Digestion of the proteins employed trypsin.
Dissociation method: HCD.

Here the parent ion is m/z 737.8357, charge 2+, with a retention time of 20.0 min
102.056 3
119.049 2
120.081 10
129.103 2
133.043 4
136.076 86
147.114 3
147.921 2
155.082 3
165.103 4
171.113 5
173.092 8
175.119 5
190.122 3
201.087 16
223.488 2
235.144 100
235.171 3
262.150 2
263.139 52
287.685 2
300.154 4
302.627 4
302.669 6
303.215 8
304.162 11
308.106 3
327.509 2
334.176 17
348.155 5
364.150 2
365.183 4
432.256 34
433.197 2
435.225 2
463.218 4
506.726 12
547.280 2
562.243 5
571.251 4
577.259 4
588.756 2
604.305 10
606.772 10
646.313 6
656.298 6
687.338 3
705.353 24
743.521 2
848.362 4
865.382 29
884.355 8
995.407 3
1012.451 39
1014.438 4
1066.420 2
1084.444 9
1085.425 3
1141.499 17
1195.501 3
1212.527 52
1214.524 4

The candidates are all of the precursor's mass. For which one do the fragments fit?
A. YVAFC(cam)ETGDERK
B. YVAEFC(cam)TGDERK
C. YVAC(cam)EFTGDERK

Option B: YVAEFC(cam)TGDERK. b and y ions matched in the spectrum: 13 for A, 18 for B and 13 for C.

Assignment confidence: 99%
Explained peaks: y1 +K = 147.114, y2 +R = 303.215, y3 +E = 432.256, y4 +D = 547.280, y5 +G = 604.305, y6 +T = 705.353, y7 +C(cam) = 865.382, y7^2+ = 433.197, y8 +F = 1012.451, y8^2+ = 506.726, y9 +E = 1141.499, y9^2+ = 571.251, y10 +A = 1212.527, y10^2+ = 606.772, y11^2+ +V = 656.298, b2 +YV = 263.139, b3 +A = 334.176, b4 +E = 463.218, y1-H2O = 129.103, y6-H2O = 687.338, y7-NH3 = 848.362, y9-H2O^2+ = 562.243, y10-NH3 = 1195.501, a2 = 235.144, a4 = 435.225, int(VA) = 171.113, int(AE-CO) = 173.092, int(AE) = 201.087, int(VAE) = 300.154, int(FC(cam)) = 308.106, int(AEF) = 348.155, immonium E = 102.056, immonium F = 120.081, immonium C(cam) = 133.043, immonium Y = 136.076